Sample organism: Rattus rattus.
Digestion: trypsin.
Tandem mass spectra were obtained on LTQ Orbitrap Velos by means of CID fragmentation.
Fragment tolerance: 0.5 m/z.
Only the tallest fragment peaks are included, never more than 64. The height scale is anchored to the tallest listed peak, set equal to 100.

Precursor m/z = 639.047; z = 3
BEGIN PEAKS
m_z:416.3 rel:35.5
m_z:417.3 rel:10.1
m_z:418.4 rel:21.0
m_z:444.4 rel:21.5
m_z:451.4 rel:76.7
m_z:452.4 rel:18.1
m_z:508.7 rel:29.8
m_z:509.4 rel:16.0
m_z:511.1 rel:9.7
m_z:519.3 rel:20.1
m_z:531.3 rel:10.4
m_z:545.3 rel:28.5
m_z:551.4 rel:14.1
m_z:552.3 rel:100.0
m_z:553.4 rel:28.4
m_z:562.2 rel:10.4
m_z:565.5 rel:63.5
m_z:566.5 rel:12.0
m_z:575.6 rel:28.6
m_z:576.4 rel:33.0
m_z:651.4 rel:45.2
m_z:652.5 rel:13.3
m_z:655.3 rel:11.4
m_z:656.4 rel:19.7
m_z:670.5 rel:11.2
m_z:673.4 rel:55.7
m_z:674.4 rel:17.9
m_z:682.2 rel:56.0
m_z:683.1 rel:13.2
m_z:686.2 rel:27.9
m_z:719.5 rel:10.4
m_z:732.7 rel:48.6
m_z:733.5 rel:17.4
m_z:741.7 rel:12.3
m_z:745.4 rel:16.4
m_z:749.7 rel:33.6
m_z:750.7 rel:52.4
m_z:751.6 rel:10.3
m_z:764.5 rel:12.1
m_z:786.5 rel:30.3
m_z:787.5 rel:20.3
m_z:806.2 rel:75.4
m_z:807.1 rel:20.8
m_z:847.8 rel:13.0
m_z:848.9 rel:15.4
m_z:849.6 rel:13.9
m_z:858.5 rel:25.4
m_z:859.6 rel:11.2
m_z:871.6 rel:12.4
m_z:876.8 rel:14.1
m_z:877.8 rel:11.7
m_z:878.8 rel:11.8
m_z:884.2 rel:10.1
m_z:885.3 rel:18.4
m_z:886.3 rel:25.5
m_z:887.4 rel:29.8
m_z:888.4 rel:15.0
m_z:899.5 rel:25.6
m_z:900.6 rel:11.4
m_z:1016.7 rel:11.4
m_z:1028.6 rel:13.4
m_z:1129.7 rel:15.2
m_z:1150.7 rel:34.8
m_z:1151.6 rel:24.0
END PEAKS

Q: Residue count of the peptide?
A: Length: 13 residues.

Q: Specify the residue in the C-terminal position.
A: R, that is, arginine.

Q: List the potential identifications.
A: (itraq8)-LLRAEELIQEIQR [0.99]

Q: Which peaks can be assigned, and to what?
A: y3 at 416.3, y3 M+1 at 417.3, b1 at 418.4, b5(2+) at 444.4, b2 at 531.3, y4 at 545.3, b7(2+) at 565.5, y5-17 at 656.4, b3-17 at 670.5, y5 at 673.4, y5 M+1 at 674.4, b9(2+) at 686.2, y12(2+) at 749.7, b10(2+) at 750.7, y6 at 786.5, y7 at 899.5, y7 M+1 at 900.6, b6 at 1016.7, y8 at 1028.6, b7 at 1129.7

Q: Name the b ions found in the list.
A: b1, b2, b5, b6, b7, b9 and b10.

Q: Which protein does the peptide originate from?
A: Rab GTPase-binding effector protein 2 (Rabep2, Q62835, Rattus norvegicus), residues 157 to 169.